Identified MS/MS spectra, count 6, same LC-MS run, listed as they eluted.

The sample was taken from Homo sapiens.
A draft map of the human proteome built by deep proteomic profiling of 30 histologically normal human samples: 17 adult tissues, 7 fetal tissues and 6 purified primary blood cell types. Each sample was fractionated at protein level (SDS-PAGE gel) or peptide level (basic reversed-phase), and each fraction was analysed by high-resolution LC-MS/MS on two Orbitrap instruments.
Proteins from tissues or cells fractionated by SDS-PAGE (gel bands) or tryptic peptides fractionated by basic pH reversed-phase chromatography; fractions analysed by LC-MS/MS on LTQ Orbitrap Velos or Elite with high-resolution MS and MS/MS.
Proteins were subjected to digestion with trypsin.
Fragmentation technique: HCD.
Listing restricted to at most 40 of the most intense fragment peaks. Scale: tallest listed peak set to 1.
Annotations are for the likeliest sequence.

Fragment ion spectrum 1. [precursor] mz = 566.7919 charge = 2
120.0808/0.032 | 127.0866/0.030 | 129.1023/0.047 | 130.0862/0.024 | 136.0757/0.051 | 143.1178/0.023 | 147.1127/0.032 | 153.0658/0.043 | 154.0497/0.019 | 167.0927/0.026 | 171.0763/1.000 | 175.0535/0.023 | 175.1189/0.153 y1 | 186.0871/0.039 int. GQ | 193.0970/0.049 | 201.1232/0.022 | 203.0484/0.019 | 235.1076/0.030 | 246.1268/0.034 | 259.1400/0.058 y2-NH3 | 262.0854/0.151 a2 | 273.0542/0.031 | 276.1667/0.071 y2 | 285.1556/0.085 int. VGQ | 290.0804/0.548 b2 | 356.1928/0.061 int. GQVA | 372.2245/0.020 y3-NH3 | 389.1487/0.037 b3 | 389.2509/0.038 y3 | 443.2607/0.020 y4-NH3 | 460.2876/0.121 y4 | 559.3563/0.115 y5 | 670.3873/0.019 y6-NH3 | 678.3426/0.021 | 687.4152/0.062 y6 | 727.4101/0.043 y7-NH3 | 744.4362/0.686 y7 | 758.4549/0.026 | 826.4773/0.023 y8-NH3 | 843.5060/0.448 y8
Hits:
  [Carbamyl]-DMVGQVAITR (confident)
Chemical formula: C46H81N15O16S | Monoisotopic mass: 1131.5706 Da | Bond coverage: 8 of 9 | Protein's organism: Homo sapiens

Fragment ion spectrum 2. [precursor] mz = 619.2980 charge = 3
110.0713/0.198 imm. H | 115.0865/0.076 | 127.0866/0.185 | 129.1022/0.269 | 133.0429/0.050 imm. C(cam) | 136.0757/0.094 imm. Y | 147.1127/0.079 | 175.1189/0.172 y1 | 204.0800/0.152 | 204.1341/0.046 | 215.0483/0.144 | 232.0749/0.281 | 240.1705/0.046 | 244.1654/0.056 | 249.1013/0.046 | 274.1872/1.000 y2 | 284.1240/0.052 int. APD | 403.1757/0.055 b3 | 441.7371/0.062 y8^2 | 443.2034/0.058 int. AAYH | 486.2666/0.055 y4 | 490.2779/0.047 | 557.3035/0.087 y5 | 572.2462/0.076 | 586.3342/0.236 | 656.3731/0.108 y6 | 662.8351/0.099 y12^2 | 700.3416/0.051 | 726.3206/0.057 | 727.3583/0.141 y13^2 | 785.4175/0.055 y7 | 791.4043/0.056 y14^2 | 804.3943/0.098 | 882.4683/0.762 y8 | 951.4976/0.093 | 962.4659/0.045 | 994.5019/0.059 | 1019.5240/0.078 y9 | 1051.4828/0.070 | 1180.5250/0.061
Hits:
  [Carbamyl]-AC[Carbamidomethyl]KEAAYHPEVAPDVR (confident)
Chemical formula: C79H122N24O26S | Monoisotopic mass: 1854.8683 Da | Bond coverage: 11 of 15 | Protein's organism: Homo sapiens

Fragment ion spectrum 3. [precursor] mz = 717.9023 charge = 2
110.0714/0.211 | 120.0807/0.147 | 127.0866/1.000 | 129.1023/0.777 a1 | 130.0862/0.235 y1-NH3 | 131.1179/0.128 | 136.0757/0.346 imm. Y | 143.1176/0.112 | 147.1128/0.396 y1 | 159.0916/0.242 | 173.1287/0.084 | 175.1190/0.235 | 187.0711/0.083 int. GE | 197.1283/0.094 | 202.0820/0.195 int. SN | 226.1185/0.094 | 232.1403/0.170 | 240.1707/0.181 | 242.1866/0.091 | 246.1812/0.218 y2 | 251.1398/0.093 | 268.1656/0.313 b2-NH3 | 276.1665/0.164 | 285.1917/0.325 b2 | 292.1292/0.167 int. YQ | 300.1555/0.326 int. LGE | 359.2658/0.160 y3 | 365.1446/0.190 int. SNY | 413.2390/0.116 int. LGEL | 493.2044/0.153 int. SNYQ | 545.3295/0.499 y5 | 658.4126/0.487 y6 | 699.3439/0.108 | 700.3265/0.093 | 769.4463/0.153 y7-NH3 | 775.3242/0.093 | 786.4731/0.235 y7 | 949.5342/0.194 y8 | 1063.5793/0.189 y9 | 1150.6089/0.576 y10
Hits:
  [Carbamyl]-LKSNYQLGELVK (confident)
Chemical formula: C64H107N17O20 | Monoisotopic mass: 1433.7878 Da | Bond coverage: 9 of 11 | Protein's organism: Homo sapiens

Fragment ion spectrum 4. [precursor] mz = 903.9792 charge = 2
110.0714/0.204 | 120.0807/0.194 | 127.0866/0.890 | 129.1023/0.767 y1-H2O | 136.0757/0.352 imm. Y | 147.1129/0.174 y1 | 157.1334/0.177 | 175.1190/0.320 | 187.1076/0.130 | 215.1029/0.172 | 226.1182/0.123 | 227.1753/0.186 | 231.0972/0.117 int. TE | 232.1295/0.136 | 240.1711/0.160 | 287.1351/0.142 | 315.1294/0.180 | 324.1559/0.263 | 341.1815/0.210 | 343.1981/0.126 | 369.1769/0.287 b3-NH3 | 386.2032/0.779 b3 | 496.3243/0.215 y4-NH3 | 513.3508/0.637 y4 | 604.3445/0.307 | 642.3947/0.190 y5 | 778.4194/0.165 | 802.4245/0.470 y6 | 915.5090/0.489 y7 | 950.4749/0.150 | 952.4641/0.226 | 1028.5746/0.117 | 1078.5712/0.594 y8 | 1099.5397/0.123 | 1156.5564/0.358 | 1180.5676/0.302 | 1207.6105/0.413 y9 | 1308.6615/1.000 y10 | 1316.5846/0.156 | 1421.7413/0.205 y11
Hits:
  [Carbamyl]-VDKITEYLC[Carbamidomethyl]EPLRK (confident)
Chemical formula: C79H131N21O25S | Monoisotopic mass: 1805.9346 Da | Bond coverage: 9 of 13

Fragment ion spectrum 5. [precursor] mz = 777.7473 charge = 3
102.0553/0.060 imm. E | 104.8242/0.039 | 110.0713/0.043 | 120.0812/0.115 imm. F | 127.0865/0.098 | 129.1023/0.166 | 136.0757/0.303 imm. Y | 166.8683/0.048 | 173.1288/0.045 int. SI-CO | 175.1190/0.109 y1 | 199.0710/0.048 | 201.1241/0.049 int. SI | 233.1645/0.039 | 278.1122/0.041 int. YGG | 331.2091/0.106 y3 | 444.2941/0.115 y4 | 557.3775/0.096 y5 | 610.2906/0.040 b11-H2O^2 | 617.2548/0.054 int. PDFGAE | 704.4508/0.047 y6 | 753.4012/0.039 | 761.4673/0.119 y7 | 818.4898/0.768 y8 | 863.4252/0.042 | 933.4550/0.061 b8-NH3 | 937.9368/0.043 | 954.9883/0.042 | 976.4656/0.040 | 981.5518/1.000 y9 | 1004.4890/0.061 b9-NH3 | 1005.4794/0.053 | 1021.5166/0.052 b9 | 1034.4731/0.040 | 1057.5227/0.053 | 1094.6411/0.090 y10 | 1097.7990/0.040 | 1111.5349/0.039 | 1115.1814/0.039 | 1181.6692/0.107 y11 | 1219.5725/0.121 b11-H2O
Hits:
  [Carbamyl]-KSFKPDFGAESIYGGFLLGVR (confident)
Chemical formula: C109H163N27O30 | Monoisotopic mass: 2330.2059 Da | Bond coverage: 11 of 20 | Protein's organism: Homo sapiens

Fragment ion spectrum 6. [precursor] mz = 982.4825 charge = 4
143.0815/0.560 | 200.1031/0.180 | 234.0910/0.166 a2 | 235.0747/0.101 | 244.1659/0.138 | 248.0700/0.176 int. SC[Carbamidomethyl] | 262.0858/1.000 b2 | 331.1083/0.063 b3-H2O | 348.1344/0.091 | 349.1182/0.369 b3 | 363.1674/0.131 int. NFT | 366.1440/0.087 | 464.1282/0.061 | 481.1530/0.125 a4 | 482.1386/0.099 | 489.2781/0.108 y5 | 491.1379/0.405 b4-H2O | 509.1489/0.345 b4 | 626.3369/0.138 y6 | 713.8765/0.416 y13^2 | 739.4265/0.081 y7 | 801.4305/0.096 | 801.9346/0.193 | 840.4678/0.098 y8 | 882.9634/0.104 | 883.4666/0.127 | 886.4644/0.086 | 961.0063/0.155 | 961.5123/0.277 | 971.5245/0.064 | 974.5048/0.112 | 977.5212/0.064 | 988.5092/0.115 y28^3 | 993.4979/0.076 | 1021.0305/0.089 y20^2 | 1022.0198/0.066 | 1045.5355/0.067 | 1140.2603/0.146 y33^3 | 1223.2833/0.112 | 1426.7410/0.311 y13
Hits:
  [Carbamyl]-SMSC[Carbamidomethyl]PSTGLTEDILTHIGNVASSVPVENFTIHGGLSR (fairly confident)
Chemical formula: C166H268N48O58S2 | Monoisotopic mass: 3925.8939 Da | Bond coverage: 10 of 36 | Protein's organism: Homo sapiens